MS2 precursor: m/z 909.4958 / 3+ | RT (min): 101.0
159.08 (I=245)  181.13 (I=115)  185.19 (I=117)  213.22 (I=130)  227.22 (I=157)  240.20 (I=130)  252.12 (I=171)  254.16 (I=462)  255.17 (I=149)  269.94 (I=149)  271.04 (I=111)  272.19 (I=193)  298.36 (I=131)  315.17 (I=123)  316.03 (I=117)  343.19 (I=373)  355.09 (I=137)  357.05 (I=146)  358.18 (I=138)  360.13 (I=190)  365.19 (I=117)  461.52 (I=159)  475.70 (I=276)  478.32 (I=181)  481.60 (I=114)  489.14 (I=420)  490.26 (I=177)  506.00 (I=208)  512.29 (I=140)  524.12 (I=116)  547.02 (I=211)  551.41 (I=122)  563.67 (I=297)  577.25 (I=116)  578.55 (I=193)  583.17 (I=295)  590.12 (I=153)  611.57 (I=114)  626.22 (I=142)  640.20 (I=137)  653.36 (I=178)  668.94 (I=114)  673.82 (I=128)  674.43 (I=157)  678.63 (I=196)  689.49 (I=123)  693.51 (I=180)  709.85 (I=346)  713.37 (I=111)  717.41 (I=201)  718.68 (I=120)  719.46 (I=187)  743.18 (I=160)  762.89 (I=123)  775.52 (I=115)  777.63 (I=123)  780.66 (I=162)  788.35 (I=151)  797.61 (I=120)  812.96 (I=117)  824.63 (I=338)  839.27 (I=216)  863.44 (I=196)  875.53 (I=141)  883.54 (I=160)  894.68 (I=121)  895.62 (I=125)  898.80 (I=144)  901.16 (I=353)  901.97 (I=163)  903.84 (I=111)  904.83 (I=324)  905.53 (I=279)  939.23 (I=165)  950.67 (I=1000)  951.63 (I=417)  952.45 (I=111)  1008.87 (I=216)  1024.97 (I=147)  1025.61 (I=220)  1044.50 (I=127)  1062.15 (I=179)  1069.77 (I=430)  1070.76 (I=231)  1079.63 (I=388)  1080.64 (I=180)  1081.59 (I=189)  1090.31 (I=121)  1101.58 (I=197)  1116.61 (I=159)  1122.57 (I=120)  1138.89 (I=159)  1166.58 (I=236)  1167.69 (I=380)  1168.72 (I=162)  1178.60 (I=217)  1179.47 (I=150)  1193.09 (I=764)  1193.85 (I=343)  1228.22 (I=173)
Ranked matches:
- GTIAPAARPAFLPTALVEPYLAAMER (90%)
PTMs: none; Monoisotopic mass: 2725.4625 Da; Bond coverage: 9 of 25; Protein: Phytoene/squalene synthase family protein (BK022_05410, A0A1S1P769); Location: 244-269; Taxon: Methylorubrum extorquens; Observed mass: 2725.466 Da; Order not fixed by the main ion series: G1-T2, P5-L12, P13-A15, P19-L21, A22-R26
Fragment assignments: 159.08 = b2; 272.19 = b3; 343.19 = b4; 577.25 = y5; 718.68 = b15++; 824.63 = b17++; 903.84 = prec-H2O+++; 950.67 = y8; 951.63 = y8 iso1; 1079.63 = y9; 1080.64 = y9 iso1; 1166.58 = b12; 1178.60 = y10; 1179.47 = y10 iso1; 1193.09 = y22++; 1228.22 = y23++

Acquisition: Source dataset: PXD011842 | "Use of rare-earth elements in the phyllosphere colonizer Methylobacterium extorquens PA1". The specimen is from Methylorubrum extorquens PA1. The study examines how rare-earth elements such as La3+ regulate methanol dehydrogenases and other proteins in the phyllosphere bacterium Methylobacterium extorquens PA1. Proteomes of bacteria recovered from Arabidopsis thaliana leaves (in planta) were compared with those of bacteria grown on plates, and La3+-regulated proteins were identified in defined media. Sample conditions: strain: PA1; material: bacterial cells. Digestion enzyme: trypsin. MS instrument: Orbitrap Fusion | fragmentation: HCD. Expect fragment mass errors of up to 0.5 m/z.